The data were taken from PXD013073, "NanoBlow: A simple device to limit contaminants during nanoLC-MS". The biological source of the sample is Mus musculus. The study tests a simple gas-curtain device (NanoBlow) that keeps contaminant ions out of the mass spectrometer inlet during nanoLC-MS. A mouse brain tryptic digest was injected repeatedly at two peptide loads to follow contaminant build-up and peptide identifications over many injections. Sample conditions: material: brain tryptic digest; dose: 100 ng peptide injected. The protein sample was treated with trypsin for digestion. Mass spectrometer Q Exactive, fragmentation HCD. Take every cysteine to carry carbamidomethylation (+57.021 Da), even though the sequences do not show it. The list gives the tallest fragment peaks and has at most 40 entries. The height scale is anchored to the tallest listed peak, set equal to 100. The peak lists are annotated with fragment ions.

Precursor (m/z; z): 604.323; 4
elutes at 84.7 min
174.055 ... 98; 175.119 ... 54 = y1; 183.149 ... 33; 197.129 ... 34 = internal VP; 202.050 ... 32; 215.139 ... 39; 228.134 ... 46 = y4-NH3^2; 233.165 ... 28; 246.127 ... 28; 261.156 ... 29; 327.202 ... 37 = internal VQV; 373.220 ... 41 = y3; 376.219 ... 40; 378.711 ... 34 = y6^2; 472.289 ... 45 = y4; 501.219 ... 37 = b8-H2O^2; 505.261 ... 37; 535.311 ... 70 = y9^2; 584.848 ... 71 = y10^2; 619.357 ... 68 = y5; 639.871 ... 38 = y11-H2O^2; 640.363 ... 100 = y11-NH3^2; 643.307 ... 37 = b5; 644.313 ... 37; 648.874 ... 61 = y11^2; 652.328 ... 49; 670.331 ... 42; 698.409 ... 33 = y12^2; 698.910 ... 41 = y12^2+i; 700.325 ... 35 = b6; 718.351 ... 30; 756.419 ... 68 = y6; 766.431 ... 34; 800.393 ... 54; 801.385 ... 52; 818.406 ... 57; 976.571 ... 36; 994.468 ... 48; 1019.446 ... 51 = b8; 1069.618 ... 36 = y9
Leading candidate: LREDEGTW[+31.9898]VQVSLLHFVPTR
Confidence in the match: 90%
Intensity explained: 56%; Bond coverage: 11 of 19; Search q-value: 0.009; Source protein: Myelin-associated glycoprotein (Mag, P20917); Location: 189-208; Organism: Mus musculus; Measured neutral mass: 2413.263 Da